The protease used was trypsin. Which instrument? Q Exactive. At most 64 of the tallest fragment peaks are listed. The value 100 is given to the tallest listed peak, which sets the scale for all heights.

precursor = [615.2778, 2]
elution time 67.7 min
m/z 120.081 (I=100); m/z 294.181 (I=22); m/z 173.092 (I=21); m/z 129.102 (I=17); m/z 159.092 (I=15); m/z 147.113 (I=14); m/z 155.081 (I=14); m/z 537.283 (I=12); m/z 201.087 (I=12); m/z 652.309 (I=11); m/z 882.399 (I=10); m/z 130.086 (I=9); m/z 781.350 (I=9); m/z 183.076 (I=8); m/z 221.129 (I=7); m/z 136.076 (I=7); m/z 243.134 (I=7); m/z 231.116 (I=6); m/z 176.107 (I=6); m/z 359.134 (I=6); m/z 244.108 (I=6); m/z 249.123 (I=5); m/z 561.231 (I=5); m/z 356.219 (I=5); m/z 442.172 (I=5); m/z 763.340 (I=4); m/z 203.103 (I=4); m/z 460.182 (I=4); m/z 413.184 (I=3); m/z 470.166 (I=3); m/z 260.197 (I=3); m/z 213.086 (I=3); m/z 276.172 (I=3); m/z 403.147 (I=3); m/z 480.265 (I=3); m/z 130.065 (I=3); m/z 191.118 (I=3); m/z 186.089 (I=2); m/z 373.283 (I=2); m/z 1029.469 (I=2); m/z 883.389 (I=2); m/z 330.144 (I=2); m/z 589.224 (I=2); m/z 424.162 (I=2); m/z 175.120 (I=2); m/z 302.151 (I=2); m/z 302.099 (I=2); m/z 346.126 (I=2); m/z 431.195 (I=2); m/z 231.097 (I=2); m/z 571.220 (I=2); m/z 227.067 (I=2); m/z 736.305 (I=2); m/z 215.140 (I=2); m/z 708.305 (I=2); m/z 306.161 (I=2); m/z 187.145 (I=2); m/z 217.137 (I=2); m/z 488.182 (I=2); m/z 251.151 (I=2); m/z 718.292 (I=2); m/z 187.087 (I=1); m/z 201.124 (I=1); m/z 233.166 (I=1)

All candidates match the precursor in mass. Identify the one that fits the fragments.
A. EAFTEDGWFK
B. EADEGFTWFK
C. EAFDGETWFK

EAFTEDGWFK, option A.

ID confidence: firm
Peaks accounted for: 147.113 = y1; 294.181 = y2; 480.265 = y3; 537.283 = y4; 652.309 = y5; 781.350 = y6; 882.399 = y7; 1029.469 = y8; 201.087 = b2; 129.102 = y1-H2O; 130.086 = y1-NH3; 276.172 = y2-H2O; 763.340 = y6-H2O; 183.076 = b2-H2O; 330.144 = b3-H2O; 431.195 = b4-H2O; 173.092 = a2; 203.103 = int TE-CO; 213.086 = int TE-H2O; 221.129 = int FT-CO; 231.097 = int TE; 244.108 = int GW; 249.123 = int FT; 302.099 = int EDG; 346.126 = int TED; 359.134 = int DGW; 403.147 = int TEDG; 120.081 = imm. F; 159.092 = imm. W